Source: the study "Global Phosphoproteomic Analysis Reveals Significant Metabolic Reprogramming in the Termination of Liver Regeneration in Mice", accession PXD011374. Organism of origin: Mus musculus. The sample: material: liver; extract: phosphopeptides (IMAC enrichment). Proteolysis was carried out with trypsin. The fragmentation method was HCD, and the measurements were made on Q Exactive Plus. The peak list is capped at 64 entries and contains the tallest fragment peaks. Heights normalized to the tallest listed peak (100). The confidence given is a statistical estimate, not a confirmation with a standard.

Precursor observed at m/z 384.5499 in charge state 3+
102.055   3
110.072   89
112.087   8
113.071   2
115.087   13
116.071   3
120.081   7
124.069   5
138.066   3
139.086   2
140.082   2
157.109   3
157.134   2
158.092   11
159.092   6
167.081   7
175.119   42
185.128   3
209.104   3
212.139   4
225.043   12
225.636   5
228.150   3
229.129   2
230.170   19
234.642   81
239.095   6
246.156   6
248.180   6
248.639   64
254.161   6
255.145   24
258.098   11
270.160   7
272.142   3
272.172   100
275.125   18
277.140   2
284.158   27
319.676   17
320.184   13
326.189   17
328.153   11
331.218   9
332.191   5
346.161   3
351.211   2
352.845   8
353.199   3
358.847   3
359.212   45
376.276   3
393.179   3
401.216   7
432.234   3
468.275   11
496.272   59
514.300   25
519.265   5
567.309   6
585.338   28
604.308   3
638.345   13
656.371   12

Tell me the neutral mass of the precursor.
(m/z − 1.00728) × 3 = 1150.628 Da.

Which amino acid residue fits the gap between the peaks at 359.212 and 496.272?
The gap comes to 137.060. The residue that fits is histidine (H), residue mass 137.059.

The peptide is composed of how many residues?
Residue count: 8.

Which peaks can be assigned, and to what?
175.119 is y(1), 272.172 is y(2), 401.216 is y(3), 514.300 is y(4), 585.338 is y(5), 656.371 is y(6), 359.212 is b(1), 496.272 is b(2), 248.639 is b(2)(2+), 567.309 is b(3), 284.158 is b(3)(2+), 638.345 is b(4), 319.676 is b(4)(2+), 157.109 is y(1)-18, 158.092 is y(1)-17, 254.161 is y(2)-18, 255.145 is y(2)-17, 331.218 is a(1), 468.275 is a(2), 157.134 is internal-AL-28, 185.128 is internal-AL, 209.104 is internal-HA, 102.055 is immonium E, 110.072 is immonium H, 112.087 is immonium R-17, 230.170 is intact tag

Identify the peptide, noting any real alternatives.
(tmt)-EHAALEPR - confident, 99%